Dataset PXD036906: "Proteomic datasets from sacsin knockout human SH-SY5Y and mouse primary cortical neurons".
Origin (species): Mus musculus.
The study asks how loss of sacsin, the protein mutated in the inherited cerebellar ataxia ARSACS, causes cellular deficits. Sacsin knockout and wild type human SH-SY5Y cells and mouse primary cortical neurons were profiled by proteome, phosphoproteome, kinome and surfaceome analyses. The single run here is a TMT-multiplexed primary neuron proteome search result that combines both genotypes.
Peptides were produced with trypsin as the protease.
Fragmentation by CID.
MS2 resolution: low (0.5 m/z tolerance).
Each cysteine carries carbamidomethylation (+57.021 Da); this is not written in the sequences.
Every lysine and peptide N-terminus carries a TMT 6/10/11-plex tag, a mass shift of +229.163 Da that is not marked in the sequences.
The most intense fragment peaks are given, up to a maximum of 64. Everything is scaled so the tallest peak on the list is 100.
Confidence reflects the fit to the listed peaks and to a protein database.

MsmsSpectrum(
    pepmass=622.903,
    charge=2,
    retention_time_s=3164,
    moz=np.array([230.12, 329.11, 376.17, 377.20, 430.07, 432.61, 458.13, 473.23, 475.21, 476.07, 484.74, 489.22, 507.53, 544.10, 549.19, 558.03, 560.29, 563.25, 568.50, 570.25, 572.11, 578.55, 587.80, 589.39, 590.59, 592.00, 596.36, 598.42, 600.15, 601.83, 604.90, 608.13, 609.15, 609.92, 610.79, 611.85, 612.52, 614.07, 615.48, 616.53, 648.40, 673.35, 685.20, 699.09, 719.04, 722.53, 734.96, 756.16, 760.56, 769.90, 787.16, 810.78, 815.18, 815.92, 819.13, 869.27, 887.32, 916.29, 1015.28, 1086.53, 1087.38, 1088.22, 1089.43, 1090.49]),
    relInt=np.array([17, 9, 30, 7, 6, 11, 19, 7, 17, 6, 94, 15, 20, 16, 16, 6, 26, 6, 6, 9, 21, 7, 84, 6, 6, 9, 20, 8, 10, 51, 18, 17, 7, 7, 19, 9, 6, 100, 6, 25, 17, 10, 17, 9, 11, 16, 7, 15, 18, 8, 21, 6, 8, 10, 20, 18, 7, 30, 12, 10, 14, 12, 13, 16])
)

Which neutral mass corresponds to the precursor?
Using (m/z − 1.00728) × 2, the mass is 1243.791 Da.

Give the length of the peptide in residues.
A total of 7 residues.

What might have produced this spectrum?
VENLALK
ID confidence: high

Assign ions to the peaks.
329.11  b1
376.17  y1
377.20  y1 M+1
430.07  a2
458.13  b2
489.22  y2
544.10  a3
560.29  y3
572.11  b3
614.07  prec-H2O^2
673.35  y4
685.20  b4
756.16  b5
787.16  y5
869.27  b6
916.29  y6

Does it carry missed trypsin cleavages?
It has none.